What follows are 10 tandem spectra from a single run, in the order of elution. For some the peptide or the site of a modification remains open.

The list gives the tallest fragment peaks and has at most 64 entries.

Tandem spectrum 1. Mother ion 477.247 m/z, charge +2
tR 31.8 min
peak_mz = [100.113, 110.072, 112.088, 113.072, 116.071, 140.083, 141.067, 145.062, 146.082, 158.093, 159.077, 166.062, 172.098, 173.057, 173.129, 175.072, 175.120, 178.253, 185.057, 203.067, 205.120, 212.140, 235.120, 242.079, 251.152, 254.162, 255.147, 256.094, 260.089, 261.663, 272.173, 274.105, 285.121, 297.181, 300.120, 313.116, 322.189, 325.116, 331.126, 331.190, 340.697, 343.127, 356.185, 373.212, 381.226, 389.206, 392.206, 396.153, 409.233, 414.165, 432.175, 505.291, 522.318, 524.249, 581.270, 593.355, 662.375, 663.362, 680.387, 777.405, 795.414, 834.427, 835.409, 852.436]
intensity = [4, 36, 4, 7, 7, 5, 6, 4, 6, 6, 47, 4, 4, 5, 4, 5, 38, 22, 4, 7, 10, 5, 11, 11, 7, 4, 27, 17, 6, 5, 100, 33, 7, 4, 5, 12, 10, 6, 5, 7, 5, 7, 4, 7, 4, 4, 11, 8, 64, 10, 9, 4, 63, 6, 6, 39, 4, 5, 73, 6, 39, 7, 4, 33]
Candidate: TGDSAIHPR
Reliability: very high, 99%
Bonds covered: 8 of 8 | Precursor neutral mass: 952.479 Da | Residues whose order the peaks leave open: none
Fragment ions: 110.072 [H immonium], 112.088 [R-NH3 immonium], 141.067 [b2-H2O], 145.062 [internal-GD-CO], 158.093 [y1-NH3], 159.077 [b2], 173.057 [internal-GD], 175.072 [internal-DS-CO], 175.120 [y1], 185.057 [internal-DS-H2O], 203.067 [internal-DS], 235.120 [internal-HP], 242.079 [internal-GDS-H2O], 251.152 [internal-IH], 254.162 [y2-H2O], 255.147 [y2-NH3], 256.094 [b3-H2O], 260.089 [internal-GDS], 261.663 [y4^2+], 272.173 [y2], 274.105 [b3], 297.181 [y5^2+], 322.189 [internal-AIH], 331.126 [internal-GDSA], 340.697 [y6^2+], 343.127 [b4-H2O], 389.206 [y7-H2O^2+], 392.206 [y3-NH3], 409.233 [y3], 414.165 [b5-H2O], 432.175 [b5], 505.291 [y4-NH3], 522.318 [y4], 593.355 [y5], 662.375 [y6-H2O], 663.362 [y6-NH3], 680.387 [y6], 777.405 [y7-H2O], 795.414 [y7], 834.427 [y8-H2O], 835.409 [y8-NH3], 852.436 [y8]

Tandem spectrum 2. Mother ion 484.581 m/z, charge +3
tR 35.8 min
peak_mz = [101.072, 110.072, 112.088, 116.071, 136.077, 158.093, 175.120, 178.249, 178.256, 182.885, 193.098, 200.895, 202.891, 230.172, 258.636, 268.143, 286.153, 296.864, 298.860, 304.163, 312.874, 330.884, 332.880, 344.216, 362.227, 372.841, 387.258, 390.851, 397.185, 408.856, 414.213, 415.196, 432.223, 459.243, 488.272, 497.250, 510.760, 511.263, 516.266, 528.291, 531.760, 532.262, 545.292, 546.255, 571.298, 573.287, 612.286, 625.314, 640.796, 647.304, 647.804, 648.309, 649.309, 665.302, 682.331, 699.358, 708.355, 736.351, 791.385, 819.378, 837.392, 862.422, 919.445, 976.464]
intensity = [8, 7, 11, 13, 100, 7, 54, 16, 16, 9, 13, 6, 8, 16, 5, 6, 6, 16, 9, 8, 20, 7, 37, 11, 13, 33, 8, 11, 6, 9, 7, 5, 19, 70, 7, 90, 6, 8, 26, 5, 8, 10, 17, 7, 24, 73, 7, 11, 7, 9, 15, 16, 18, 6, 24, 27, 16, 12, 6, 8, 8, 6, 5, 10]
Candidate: [TMT6plex]-GGN[Deamidated]GGYQRQER
Reliability: very high, 99%
Bonds covered: 8 of 10 | Precursor neutral mass: 1450.721 Da | Residues whose order the peaks leave open: G1-G2, Q7-R8
Fragment ions: 101.072 [Q immonium], 112.088 [R-NH3 immonium], 136.077 [Y immonium], 158.093 [y1-NH3], 175.120 [y1], 230.172 [cleaved tag], 286.153 [y2-H2O], 304.163 [y2], 344.216 [b2], 414.213 [y3-H2O], 415.196 [y3-NH3], 432.223 [y3], 459.243 [b3], 488.272 [a4], 497.250 [y8^2+], 510.760 [b8^2+], 516.266 [b4], 545.292 [a5], 546.255 [y9-NH3^2+], 571.298 [y4-NH3], 573.287 [b5], 699.358 [y5-NH3], 708.355 [a6], 736.351 [b6], 862.422 [y6-NH3], 919.445 [y7-NH3], 976.464 [y8-NH3]

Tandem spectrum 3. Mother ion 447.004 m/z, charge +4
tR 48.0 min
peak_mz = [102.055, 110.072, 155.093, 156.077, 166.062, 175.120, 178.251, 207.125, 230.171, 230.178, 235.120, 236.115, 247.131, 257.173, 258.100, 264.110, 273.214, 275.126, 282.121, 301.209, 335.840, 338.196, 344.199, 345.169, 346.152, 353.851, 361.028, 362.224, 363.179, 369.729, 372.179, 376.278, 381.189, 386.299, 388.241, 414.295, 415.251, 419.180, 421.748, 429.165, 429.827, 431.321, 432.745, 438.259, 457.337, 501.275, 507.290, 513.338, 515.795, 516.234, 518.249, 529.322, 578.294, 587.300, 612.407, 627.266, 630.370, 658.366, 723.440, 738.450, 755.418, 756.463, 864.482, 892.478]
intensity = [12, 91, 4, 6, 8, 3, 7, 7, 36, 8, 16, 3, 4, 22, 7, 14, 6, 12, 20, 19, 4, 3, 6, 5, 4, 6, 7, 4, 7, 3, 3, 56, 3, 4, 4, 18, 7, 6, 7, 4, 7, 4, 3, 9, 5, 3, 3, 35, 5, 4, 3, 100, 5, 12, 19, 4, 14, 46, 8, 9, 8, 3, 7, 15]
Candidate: [TMT6plex]-ALDEPHH[Oxidation]QVHK[TMT6plex]
Reliability: low, 60%
Precursor neutral mass: 1783.987 Da
Fragment ions: 102.055 [E immonium], 110.072 [H immonium], 207.125 [internal-PH-CO], 230.171 [cleaved tag], 235.120 [internal-PH], 257.173 [y2^2+], 273.214 [a1], 282.121 [internal-H[Oxidation]Q], 301.209 [b1], 344.199 [y6^3+], 362.224 [y4-NH3^2+], 376.278 [y1], 381.189 [internal-H[Oxidation]QV], 386.299 [a2], 414.295 [b2], 419.180 [internal-HH[Oxidation]Q], 513.338 [y2], 515.795 [y6^2+], 516.234 [internal-PHH[Oxidation]Q], 518.249 [internal-HH[Oxidation]QV], 529.322 [b3], 578.294 [b8-H2O^2+], 587.300 [b8^2+], 612.407 [y3], 630.370 [a4], 658.366 [b4], 723.440 [y4-NH3], 755.418 [b5], 864.482 [a6], 892.478 [b6]

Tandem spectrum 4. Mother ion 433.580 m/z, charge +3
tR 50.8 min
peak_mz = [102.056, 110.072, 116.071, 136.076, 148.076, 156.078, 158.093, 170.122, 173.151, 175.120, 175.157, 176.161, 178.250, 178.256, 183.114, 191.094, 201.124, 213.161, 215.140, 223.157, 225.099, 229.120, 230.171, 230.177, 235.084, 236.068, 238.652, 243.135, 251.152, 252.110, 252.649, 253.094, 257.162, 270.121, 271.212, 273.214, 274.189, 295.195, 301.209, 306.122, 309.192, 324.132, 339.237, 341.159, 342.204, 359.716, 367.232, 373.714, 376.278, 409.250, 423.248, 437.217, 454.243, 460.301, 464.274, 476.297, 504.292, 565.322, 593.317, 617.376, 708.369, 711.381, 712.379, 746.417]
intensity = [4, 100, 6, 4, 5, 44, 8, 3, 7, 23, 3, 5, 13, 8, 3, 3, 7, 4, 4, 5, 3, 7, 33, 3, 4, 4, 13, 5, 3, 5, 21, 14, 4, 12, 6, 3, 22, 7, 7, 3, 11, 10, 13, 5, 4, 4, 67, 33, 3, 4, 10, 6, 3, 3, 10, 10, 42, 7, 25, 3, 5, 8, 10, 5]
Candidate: [TMT6plex]-HHIEVLANH
Reliability: very high, 99%
Bonds covered: 8 of 8 | Precursor neutral mass: 1297.718 Da | Peptide ends: one end was not made by the enzyme | Residues whose order the peaks leave open: none
Fragment ions: 102.056 [E immonium], 110.072 [H immonium], 156.078 [y1], 201.124 [internal-EV-CO], 213.161 [internal-VL], 215.140 [internal-IE-CO], 223.157 [internal-HI-CO], 229.120 [internal-EV], 230.171 [cleaved tag], 243.135 [internal-IE], 251.152 [internal-HI], 252.110 [y2-H2O], 252.649 [b2^2+], 253.094 [y2-NH3], 270.121 [y2], 309.192 [b3^2+], 324.132 [y3-NH3], 339.237 [a1], 341.159 [y3], 342.204 [internal-IEV], 367.232 [b1], 373.714 [b4^2+], 423.248 [b5^2+], 437.217 [y4-NH3], 454.243 [y4], 476.297 [a2], 504.292 [b2], 617.376 [b3], 746.417 [b4]

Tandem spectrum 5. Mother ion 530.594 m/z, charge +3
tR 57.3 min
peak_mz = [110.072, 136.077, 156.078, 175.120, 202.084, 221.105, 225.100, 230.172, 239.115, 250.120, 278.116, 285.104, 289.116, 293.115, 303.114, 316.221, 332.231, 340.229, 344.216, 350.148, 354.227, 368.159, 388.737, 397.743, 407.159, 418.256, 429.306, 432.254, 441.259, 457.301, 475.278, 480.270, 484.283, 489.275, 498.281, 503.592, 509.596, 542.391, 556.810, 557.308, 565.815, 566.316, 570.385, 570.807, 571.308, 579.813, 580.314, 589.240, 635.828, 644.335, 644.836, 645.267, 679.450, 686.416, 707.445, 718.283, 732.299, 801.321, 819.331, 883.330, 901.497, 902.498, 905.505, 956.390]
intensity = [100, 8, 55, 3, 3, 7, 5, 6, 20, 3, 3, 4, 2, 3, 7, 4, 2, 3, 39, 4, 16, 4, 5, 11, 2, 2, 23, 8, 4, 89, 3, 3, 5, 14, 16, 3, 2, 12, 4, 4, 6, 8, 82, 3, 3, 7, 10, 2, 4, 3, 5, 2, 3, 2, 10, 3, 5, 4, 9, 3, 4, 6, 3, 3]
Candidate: [TMT6plex]-NLIHSSNYEM[Oxidation]H
Reliability: very high, 99%
Bonds covered: 10 of 10 | Precursor neutral mass: 1588.760 Da | Peptide ends: one end was not made by the enzyme | Residues whose order the peaks leave open: none
Fragment ions: 110.072 [H immonium], 136.077 [Y immonium], 156.078 [y1], 202.084 [internal-SN], 225.100 [internal-HS], 230.172 [cleaved tag], 239.115 [y2-CH4SO], 250.120 [internal-NY-CO], 278.116 [internal-NY], 285.104 [y2-H2O], 289.116 [internal-SSN], 293.115 [internal-YE], 303.114 [y2], 316.221 [a1], 344.216 [b1], 354.227 [b4^2+], 368.159 [y3-CH4SO], 388.737 [b5-H2O^2+], 397.743 [b5^2+], 407.159 [internal-NYE], 429.306 [a2], 432.254 [b6-H2O^2+], 441.259 [b6^2+], 457.301 [b2], 489.275 [b7-H2O^2+], 498.281 [b7^2+], 542.391 [a3], 570.385 [b3], 570.807 [b8-H2O^2+], 571.308 [b8-H2O^2+ iso1], 579.813 [b8^2+], 580.314 [b8^2+ iso1], 635.828 [b9-NH3^2+], 644.335 [b9^2+], 644.836 [b9^2+ iso1], 645.267 [y5-CH4SO], 679.450 [a4], 707.445 [b4], 732.299 [y6-CH4SO], 819.331 [y7-CH4SO], 883.330 [y7], 956.390 [y8-CH4SO]

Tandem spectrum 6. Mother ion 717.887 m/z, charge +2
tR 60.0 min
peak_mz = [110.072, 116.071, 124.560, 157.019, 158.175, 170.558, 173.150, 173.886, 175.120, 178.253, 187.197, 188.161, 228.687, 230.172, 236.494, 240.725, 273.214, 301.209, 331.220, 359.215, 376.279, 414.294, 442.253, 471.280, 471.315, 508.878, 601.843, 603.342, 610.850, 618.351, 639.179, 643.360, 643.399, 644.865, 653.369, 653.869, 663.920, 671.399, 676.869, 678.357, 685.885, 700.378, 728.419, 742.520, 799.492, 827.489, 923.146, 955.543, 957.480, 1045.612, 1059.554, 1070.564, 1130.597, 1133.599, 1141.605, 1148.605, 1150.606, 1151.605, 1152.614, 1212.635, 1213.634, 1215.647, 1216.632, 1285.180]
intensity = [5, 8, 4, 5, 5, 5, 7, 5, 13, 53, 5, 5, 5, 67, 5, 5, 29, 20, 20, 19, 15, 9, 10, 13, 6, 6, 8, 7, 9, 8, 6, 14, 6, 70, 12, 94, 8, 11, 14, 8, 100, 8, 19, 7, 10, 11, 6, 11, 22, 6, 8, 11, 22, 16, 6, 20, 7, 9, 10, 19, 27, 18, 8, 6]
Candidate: [TMT6plex]-ALGAEGVQM[Oxidation]GTR
Reliability: high, 90%
Bonds covered: 8 of 11 | Precursor neutral mass: 1433.759 Da | Peptide ends: one end was not made by the enzyme | Residues whose order the peaks leave open: A4-E5, M9-T11
Fragment ions: 175.120 [y1], 230.172 [cleaved tag], 273.214 [a1], 301.209 [b1], 414.294 [b2], 471.315 [b3], 643.360 [y6-CH4SO], 643.399 [a5], 671.399 [b5], 685.885 [prec-CH4SO^2+], 700.378 [y7-CH4SO], 728.419 [b6], 799.492 [a7], 827.489 [b7], 955.543 [b8], 957.480 [y10-CH4SO], 1070.564 [y11-CH4SO], 1141.605 [b10-H2O]

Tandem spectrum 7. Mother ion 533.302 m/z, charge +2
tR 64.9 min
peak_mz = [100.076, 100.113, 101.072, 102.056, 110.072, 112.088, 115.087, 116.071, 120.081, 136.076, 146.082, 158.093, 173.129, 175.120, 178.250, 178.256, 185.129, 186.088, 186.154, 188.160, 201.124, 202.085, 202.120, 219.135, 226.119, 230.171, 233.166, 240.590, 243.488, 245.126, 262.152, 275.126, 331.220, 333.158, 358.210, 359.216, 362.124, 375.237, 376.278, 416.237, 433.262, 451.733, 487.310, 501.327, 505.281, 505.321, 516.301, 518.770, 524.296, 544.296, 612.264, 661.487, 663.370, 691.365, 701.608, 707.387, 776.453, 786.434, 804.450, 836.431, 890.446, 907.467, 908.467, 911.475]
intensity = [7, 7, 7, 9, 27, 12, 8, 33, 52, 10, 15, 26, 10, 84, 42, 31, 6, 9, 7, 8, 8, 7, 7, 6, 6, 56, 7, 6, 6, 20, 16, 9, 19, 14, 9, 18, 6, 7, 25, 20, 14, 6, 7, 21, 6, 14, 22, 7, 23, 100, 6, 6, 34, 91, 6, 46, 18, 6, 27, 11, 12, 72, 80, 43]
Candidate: [TMT6plex]-EGQFLSR
Reliability: very high, 99%
Bonds covered: 6 of 6 | Precursor neutral mass: 1064.589 Da | Residues whose order the peaks leave open: none
Fragment ions: 101.072 [Q immonium], 102.056 [E immonium], 112.088 [R-NH3 immonium], 120.081 [F immonium], 158.093 [y1-NH3], 173.129 [internal-LS-CO], 175.120 [y1], 186.088 [internal-GQ], 201.124 [internal-LS], 230.171 [cleaved tag], 245.126 [y2-NH3], 262.152 [y2], 331.220 [a1], 333.158 [internal-GQF], 358.210 [y3-NH3], 359.216 [b1], 375.237 [y3], 416.237 [b2], 505.281 [y4-NH3], 516.301 [a3], 524.296 [prec-H2O^2+], 544.296 [b3], 663.370 [a4], 691.365 [b4], 707.387 [y6], 776.453 [a5], 786.434 [b5-H2O], 804.450 [b5]

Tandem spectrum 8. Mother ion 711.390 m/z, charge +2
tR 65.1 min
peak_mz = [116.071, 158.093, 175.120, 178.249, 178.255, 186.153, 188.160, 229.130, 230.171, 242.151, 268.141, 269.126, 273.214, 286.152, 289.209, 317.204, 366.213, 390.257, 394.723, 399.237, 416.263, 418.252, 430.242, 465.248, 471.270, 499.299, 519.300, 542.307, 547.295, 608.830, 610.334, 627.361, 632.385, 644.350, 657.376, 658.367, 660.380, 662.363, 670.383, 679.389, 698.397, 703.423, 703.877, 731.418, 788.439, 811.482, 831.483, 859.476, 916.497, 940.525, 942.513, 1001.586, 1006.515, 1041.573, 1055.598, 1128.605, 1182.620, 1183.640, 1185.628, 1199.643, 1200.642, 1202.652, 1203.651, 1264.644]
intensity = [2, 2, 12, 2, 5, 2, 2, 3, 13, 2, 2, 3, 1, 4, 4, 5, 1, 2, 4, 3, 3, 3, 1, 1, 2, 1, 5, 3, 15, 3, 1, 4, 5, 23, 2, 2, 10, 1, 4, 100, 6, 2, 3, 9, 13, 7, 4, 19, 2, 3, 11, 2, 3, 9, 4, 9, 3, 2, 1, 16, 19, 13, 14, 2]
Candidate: [TMT6plex]-STEIAGAM[Oxidation]LQR
Reliability: very high, 99%
Bonds covered: 9 of 10 | Precursor neutral mass: 1420.765 Da | Peptide ends: one end was not made by the enzyme | Residues whose order the peaks leave open: L9-Q10
Fragment ions: 158.093 [y1-NH3], 175.120 [y1], 230.171 [cleaved tag], 242.151 [internal-IAG], 286.152 [y2-NH3], 289.209 [a1], 317.204 [b1], 390.257 [a2], 399.237 [y3-NH3], 416.263 [y3], 418.252 [b2], 499.299 [y4-CH4SO], 519.300 [a3], 547.295 [b3], 627.361 [y6-CH4SO], 632.385 [a4], 660.380 [b4], 679.389 [prec-CH4SO^2+], 698.397 [y7-CH4SO], 703.423 [a5], 731.418 [b5], 788.439 [b6], 811.482 [y8-CH4SO], 831.483 [a7], 859.476 [b7], 940.525 [y9-CH4SO], 942.513 [b8-CH4SO], 1006.515 [b8], 1041.573 [y10-CH4SO], 1055.598 [b9-CH4SO]

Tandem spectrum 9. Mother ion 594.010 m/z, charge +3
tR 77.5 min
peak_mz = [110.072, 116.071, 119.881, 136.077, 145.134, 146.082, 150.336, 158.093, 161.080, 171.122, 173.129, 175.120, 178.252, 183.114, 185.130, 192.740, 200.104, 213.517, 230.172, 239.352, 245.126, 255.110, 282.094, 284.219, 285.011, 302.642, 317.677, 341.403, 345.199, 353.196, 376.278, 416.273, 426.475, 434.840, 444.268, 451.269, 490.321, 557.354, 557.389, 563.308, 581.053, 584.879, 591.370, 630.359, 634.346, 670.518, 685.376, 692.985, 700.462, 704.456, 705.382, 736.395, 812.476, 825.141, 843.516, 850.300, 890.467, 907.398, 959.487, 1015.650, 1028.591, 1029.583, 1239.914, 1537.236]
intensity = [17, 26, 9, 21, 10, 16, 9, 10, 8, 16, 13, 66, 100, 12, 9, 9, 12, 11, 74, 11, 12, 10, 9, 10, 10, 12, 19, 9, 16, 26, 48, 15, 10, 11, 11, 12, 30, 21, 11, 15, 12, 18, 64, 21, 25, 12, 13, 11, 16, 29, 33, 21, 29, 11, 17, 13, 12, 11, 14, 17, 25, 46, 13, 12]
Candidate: [TMT6plex]-AVM[Dioxidation]AAQGSVLTNK[TMT6plex]
Reliability: high, 85%
Bonds covered: 8 of 12 | Precursor neutral mass: 1779.008 Da | Residues whose order the peaks leave open: A1-M3, Q6-G7, S8-V9
Fragment ions: 230.172 [cleaved tag], 376.278 [y1], 490.321 [y2], 563.308 [b3], 591.370 [y3], 634.346 [b4], 704.456 [y4], 705.382 [b5], 890.467 [b7], 959.487 [b8-H2O]

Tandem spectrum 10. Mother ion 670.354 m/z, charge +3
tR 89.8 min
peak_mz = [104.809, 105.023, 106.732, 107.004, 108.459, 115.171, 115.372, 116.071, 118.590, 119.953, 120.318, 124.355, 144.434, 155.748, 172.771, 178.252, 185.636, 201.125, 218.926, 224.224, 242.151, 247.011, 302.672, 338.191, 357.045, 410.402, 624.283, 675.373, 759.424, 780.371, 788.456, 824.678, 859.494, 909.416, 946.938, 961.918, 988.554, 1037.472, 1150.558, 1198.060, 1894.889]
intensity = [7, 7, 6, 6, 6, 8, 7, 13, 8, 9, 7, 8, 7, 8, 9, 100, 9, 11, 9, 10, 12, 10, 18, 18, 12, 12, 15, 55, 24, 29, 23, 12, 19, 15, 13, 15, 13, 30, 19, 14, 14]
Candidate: [TMT6plex]-GM[Oxidation]VAALALGAEGVQM[Dioxidation]GTR
Reliability: very low, 35%
Precursor neutral mass: 2008.040 Da
Fragment ions: 242.151 [internal-VAA], 624.283 [y5], 675.373 [b5], 780.371 [y7], 788.456 [b6], 859.494 [b7], 909.416 [y8], 1037.472 [y10], 1150.558 [y11]

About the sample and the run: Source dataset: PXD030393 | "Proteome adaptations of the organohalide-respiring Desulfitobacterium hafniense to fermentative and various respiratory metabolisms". Sample origin: Desulfitobacterium hafniense DCB-2. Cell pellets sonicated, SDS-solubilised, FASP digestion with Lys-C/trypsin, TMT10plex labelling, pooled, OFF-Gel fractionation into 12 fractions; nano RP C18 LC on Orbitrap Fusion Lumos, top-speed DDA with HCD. Recorded for this sample: strain: DCB-2; material: cells; extract: OFF-Gel peptide fraction; fraction: 08. Digestion: trypsin. MS instrument: Orbitrap Fusion Lumos | fragmentation: HCD.